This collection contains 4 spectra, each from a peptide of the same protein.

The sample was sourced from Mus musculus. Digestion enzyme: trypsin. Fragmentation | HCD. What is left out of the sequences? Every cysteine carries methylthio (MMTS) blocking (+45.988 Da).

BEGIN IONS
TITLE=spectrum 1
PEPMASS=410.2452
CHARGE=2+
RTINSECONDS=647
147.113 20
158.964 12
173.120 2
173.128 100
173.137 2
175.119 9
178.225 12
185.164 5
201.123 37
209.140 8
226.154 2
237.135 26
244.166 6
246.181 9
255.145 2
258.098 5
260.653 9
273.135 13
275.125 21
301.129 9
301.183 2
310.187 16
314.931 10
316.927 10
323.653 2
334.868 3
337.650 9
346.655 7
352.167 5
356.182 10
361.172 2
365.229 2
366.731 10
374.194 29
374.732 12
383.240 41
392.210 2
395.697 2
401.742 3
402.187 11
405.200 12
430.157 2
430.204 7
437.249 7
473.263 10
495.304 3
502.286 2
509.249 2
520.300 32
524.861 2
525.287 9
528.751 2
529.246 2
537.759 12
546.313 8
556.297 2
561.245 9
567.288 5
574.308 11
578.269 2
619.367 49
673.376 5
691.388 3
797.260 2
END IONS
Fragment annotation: 147.113 [y1 +K]; 246.181 [y2 +V]; 383.240 [y3 +H]; 520.300 [y4 +H]; 260.653 [y4^2+]; 619.367 [y5 +V]; 310.187 [y5^2+]; 366.731 [y6^2+ +L]; 201.123 [b2 +SL]; 437.249 [b4 +VH]; 574.308 [b5 +H]; 673.376 [b6 +V]; 365.229 [y3-H2O]; 502.286 [y4-H2O]; 556.297 [b5-H2O]; 173.128 [a2]; 546.313 [a5]; 209.140 [int VH-CO]; 237.135 [int VH]; 275.125 [int HH]; 374.194 [int VHH]; 473.263 [int VHHV]
Candidate: SLVHHVK
Estimated probability: 99%
Could also be: none close

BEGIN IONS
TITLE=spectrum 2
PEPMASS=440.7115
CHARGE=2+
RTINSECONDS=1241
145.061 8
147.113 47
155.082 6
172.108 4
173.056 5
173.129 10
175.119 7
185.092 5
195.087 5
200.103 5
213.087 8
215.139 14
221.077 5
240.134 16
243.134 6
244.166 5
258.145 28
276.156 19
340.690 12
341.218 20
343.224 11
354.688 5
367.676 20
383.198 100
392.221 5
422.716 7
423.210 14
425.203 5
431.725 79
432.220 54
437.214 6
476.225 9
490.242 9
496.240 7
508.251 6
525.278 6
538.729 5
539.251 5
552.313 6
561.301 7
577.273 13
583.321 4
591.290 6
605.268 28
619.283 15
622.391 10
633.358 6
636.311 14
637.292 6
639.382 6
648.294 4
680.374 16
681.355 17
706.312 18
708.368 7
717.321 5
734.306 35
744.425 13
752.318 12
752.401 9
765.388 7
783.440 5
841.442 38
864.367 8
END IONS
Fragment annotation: 147.113 [y1 +K]; 276.156 [y2 +E]; 561.301 [y4 +RE]; 708.368 [y5 +F]; 354.688 [y5^2+]; 765.388 [y6 +G]; 383.198 [y6^2+]; 173.056 [b2 +DG]; 476.225 [b4 +FR]; 605.268 [b5 +E]; 734.306 [b6 +E]; 258.145 [y2-H2O]; 145.061 [a2]; 577.273 [a5]; 706.312 [a6]; 490.242 [int GFRE]
Candidate: DGFREEK
Estimated probability: 99%
Could also be: none close

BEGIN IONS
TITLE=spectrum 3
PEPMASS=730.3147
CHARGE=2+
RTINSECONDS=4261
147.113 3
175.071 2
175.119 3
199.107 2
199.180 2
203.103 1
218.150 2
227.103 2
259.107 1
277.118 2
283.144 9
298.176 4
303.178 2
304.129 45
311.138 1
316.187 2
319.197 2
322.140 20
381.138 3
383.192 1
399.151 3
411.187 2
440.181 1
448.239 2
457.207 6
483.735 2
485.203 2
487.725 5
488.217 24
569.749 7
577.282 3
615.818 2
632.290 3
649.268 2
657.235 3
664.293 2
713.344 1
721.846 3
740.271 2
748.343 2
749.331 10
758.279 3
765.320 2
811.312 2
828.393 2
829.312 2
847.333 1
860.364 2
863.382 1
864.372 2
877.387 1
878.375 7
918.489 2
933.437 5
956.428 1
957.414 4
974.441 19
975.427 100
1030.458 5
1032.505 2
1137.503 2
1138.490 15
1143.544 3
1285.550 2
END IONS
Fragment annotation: 147.113 [y1 +K]; 218.150 [y2 +A]; 319.197 [y3 +T]; 448.239 [y4 +E]; 577.282 [y5 +Q[Deamidated]]; 749.331 [y7 +GD]; 878.375 [y8 +E]; 975.427 [y9 +P]; 488.217 [y9^2+]; 1138.490 [y10 +Y]; 569.749 [y10^2+]; 1285.550 [y11 +F]; 175.071 [b2 +SS]; 322.140 [b3 +F]; 485.203 [b4 +Y]; 860.364 [y8-H2O]; 957.414 [y9-H2O]; 304.129 [b3-H2O]; 457.207 [a4]; 199.107 [int PE-CO]; 227.103 [int PE]; 283.144 [int FY-CO]; 311.138 [int FY]; 399.151 [int PEGD]; 657.235 [int PEGDQ[Deamidated]E]
Candidate: SSFYPEGDQ[Deamidated]ETAK
Estimated probability: 99%
Could also be: none close

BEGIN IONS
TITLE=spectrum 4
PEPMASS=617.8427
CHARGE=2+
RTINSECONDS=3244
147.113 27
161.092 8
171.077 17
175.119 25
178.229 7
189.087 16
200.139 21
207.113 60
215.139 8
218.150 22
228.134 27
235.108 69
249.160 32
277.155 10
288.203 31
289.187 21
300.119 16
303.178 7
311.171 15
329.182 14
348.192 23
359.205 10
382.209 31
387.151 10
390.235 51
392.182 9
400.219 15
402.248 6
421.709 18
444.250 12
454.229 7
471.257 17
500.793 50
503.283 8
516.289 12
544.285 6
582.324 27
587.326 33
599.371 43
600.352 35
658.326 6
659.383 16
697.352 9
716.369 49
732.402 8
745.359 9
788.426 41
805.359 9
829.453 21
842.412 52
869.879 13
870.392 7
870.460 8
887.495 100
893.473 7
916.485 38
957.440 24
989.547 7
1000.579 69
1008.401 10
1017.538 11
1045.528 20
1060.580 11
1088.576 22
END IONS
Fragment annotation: 147.113 [y1 +K]; 218.150 [y2 +A]; 503.283 [y5 +PST]; 659.383 [y6 +R]; 788.426 [y7 +E]; 887.495 [y8 +V]; 444.250 [y8^2+]; 1000.579 [y9 +I]; 500.793 [y9^2+]; 582.324 [y10^2+ +Y]; 235.108 [b2 +AY]; 348.192 [b3 +I]; 732.402 [b6 +VER]; 829.453 [b7 +P]; 916.485 [b8 +S]; 1017.538 [b9 +T]; 1088.576 [b10 +A]; 200.139 [y2-H2O]; 870.460 [y8-NH3]; 207.113 [a2]; 989.547 [a9]; 1060.580 [a10]; 161.092 [int ST-CO]; 171.077 [int ST-H2O]; 189.087 [int ST]; 249.160 [int YI-CO]; 277.155 [int YI]
Candidate: AYIVERPSTAK
Estimated probability: 99%
Could also be: none close

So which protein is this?
Bcl-2-associated transcription factor 1 (Bclaf1, Q8K019).

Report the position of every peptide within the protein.
SSFYPEGDQETAK (318-330), DGFREEK (449-455), AYIVERPSTAK (463-473), SLVHHVK (609-615).

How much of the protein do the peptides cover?
In residues: 38 of 919, or 4%.